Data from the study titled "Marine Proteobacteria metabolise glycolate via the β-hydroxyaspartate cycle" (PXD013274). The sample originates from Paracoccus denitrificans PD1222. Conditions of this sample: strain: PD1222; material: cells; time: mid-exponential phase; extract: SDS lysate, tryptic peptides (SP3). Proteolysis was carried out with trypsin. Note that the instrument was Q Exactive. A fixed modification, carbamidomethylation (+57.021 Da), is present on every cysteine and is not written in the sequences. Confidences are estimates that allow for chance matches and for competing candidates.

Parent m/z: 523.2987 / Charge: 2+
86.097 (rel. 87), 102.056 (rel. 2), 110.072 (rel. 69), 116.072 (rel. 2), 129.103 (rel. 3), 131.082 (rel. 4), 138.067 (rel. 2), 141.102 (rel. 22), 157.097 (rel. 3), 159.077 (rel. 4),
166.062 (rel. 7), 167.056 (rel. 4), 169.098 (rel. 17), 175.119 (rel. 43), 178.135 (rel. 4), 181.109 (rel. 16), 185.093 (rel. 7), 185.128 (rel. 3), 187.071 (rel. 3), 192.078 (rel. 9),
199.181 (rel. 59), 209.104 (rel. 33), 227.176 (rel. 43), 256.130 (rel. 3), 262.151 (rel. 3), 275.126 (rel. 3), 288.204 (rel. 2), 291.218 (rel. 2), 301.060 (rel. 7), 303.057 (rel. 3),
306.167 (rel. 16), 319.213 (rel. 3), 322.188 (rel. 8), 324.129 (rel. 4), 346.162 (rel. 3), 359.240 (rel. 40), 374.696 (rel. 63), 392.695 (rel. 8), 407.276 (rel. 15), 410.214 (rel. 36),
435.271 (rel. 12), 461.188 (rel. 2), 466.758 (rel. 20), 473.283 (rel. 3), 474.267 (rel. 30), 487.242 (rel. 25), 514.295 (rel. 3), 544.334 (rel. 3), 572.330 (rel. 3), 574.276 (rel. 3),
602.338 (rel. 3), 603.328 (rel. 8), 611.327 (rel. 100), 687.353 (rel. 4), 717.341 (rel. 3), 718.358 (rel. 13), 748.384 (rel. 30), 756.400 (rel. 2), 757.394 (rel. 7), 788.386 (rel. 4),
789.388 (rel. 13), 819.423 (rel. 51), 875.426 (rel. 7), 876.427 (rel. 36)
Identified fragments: 175.119 (y1 +R), 288.204 (y2 +L), 359.240 (y3 +A), 474.267 (y4 +D), 611.327 (y5 +H), 306.167 (y5^2), 748.384 (y6 +H), 374.696 (y6^2), 819.423 (y7 +A), 410.214 (y7^2), 466.758 (y8^2 +L), 227.176 (b2 +LL), 435.271 (b4 +AH), 572.330 (b5 +H), 687.353 (b6 +D), 199.181 (a2), 407.276 (a4), 544.334 (a5), 514.295 (precursor-H2O^2), 159.077 (internal-DA-CO), 181.109 (internal-AH-CO), 185.128 (internal-LA), 187.071 (internal-DA), 209.104 (internal-AH), 275.126 (internal-HH), 322.188 (internal-LAH), 324.129 (internal-HDA), 346.162 (internal-AHH), 461.188 (internal-AHHD), 86.097 (imm(L/I)), 110.072 (imm(H))
Putative peptide: LLAHHDALR (99%)
Calculated monoisotopic mass: 1044.5829 Da
Mass error: -0.0 ppm
Share of listed intensity explained: 77%
Bond coverage: 8 of 8
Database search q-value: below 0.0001
Source protein: Adenylosuccinate synthetase (purA, A1AZM1)
Protein's organism: Paracoccus denitrificans
Neutral mass: 1044.583 Da
Order not shown by the fragments: none